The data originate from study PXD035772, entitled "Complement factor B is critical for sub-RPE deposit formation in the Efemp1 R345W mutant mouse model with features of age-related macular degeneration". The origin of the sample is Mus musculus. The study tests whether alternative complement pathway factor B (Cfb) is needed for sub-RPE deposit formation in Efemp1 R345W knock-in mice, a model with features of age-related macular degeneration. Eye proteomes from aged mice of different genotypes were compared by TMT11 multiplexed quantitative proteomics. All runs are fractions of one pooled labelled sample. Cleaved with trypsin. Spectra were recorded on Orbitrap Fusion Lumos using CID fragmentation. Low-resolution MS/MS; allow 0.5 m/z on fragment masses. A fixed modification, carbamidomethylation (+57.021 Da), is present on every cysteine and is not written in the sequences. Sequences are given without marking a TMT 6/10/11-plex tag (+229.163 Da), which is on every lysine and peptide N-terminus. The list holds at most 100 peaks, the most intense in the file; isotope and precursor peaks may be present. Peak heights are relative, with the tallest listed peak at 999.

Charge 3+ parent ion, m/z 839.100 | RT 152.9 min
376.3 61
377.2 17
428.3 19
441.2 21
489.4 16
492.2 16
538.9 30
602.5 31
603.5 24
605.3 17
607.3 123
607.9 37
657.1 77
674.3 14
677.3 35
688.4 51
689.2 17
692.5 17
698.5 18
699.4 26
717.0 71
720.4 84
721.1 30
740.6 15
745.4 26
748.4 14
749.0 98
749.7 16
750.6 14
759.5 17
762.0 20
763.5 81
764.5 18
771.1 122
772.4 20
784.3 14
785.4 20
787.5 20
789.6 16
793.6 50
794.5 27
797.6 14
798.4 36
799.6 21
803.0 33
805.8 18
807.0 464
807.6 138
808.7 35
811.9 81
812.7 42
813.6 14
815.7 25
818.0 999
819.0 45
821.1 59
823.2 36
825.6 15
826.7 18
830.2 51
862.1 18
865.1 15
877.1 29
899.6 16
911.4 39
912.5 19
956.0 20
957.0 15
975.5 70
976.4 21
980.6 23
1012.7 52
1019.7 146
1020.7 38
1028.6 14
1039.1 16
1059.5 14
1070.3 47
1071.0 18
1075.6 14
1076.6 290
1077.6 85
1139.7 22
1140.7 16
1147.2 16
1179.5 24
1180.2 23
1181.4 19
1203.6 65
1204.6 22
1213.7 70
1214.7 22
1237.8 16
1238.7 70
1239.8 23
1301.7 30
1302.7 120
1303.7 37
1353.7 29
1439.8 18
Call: M(ox)DISAPDVEVHGPEW(kyn)NLK - very likely
Elemental formula: C105[13C]8H177N25[15N]2O35S
Intensity explained: 36%
Bonds covered: 9 of 17
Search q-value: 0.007
Organism: Mus musculus
Order not fixed by the main ion series: M1-D2, I3-A5, P6-D7, V8-E9, P13-E14, W15-L17
Fragment ions:
m/z 376.3: y1
m/z 538.9: y7^2
m/z 602.5: b9^2
m/z 607.3: y8^2
m/z 657.1: y9^2
m/z 720.4: b11^2
m/z 745.4: b5-18
m/z 749.0: b12^2
m/z 763.5: b5
m/z 764.5: b5 isotope
m/z 771.1: y11^2
m/z 793.6: y4
m/z 794.5: y4 isotope
m/z 877.1: y13^2
m/z 975.5: b7
m/z 976.4: b7 isotope
m/z 1012.7: y16^2
m/z 1019.7: y6
m/z 1020.7: y6 isotope
m/z 1076.6: y7
m/z 1077.6: y7 isotope
m/z 1203.6: b9
m/z 1204.6: b9 isotope
m/z 1213.7: y8
m/z 1214.7: y8 isotope
m/z 1302.7: b10
m/z 1303.7: b10 isotope